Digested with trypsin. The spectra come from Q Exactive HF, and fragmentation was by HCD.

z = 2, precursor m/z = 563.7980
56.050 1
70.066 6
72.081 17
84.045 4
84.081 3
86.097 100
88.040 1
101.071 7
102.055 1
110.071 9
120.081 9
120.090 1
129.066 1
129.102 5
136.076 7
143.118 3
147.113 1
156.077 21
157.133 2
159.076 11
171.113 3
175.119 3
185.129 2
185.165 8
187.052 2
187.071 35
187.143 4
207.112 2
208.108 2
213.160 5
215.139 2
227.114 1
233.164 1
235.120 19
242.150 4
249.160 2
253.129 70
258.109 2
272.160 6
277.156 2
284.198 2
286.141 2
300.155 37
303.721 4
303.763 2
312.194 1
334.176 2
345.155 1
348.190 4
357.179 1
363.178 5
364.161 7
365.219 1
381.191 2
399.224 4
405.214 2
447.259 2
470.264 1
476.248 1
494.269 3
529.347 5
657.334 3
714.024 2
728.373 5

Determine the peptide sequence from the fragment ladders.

In neutral form, the 2+ precursor at m/z 563.7980 has a mass of 1125.581 Da.

For the y series, read from the C-terminus and start from water plus a proton (19.018):
y1 156.077: +137.059 = H
y2 253.129: +97.052 = P
y3 381.191: +128.062 = Q
y4 494.269: +113.078 = L/I
y5 657.334: +163.065 = Y
y6 728.373: +71.039 = A
From the last y ion to the intact peptide (MH+): 398.22 = an unresolved gap

Series: b; read from: N-terminus; start: a proton (1.007):
b? 187.071: +186.064 = tentatively W, or A + D, or E + G, order unknown
b? 300.155: +113.084 = L/I
b? 399.224: +99.069 = V
b? 470.264: +71.040 = A

Putting the steps together: <186.064>LVAYLQPH. This is not a full sequence. Leu and Ile weigh the same, so both are written L.

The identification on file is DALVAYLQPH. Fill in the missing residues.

186.064 Da is DA, whose residues add up to 186.064.
Total: 1125.582 Da calculated, 1125.581 Da from the precursor.

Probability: 99%
Annotation: imm P = 70.07; imm V = 72.08; imm Q-NH3 = 84.05; imm L/I = 86.10; a1 = 88.04; imm Q = 101.07; imm H = 110.07; imm Y = 136.08; int(VA-CO) = 143.12; y1 = 156.08; int(AL-CO) = 157.13; a2 = 159.08; int(VA) = 171.11; int(AL) = 185.13; int(LV-CO) = 185.17; b2 = 187.07; int(LV) = 213.16; y2-H2O = 235.12; int(LQ) = 242.15; int(YL-CO) = 249.16; y2 = 253.13; a3 = 272.16; int(YL) = 277.16; int(ALV) = 284.20; b3 = 300.16; int(VAY) = 334.18; int(AYL) = 348.19; y3-H2O = 363.18; y3-NH3 = 364.16; y3 = 381.19; b4 = 399.22; int(YLQ) = 405.21; int(LVAY) = 447.26; b5 = 470.26; int(AYLQ) = 476.25; y4 = 494.27; y5 = 657.33; y6 = 728.37